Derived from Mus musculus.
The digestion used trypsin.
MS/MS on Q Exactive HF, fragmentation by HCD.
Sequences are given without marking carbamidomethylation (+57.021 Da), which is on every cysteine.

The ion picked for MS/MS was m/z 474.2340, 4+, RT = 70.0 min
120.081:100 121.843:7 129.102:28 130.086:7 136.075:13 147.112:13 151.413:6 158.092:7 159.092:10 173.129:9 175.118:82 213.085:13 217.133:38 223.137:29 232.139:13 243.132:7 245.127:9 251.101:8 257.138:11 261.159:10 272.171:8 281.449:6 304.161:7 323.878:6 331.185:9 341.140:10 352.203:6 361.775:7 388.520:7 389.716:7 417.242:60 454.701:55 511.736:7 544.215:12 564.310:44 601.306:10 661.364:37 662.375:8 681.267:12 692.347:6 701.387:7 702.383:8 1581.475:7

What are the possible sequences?
HFSGDHLNLPDPFLER [secure]

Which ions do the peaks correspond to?
F immonium 120.081, y1-NH3 158.092, y1 175.118, int. PD 213.085, int. PF-CO 217.133, int. LE 243.132, int. PF 245.127, a2 257.138, int. FL 261.159, y2 304.161, y5++ 331.185, b6++ 341.140, y3 417.242, b8++ 454.701, b5 544.215, y4 564.310, y5 661.364, b6 681.267